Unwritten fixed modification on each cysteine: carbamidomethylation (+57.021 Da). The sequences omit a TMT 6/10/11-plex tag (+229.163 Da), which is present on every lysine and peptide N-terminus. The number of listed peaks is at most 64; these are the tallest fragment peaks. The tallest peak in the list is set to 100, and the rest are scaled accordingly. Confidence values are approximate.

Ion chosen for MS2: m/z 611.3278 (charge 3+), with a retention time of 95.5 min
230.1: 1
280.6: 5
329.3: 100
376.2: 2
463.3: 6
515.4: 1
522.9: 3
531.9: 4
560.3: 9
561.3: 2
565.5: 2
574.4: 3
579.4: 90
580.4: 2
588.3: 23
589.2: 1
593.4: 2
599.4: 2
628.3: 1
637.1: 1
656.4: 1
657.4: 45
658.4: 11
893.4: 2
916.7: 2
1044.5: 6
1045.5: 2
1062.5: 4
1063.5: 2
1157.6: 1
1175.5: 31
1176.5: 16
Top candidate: LESEDGDSIPPSK
Confidence: 99%
Competing matches: none in contention
Mods: only the fixed ones
Molecular formula: C73[13C]8H132N16[15N]2O29
Theoretical neutral mass: 1830.9617 Da
Mass error: -0.1 ppm
Share of listed intensity explained: 94%
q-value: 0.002
Protein's organism: Mus musculus
Neutral mass: 1830.962 Da
Stretches of unproven order: L1-S8
Explained peaks: 280.6 y3 2+ | 329.3 y4 2+ | 376.2 y1 | 463.3 y2 | 522.9 b8-H2O 2+ | 531.9 b8 2+ | 560.3 y3 | 561.3 y3 isotope | 579.4 b9-H2O 2+ | 588.3 b9 2+ | 657.4 y4 | 658.4 y4 isotope | 1044.5 b8-H2O | 1045.5 b8-H2O isotope | 1062.5 b8 | 1063.5 b8 isotope | 1175.5 b9 | 1176.5 b9 isotope

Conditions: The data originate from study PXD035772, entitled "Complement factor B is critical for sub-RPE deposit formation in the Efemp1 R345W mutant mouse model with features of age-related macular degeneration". The sample was sourced from Mus musculus. The enzyme used for digestion was trypsin. Spectra were acquired by CID fragmentation; the instrument was Orbitrap Fusion Lumos. The fragment scans are low resolution (about ±0.5 m/z).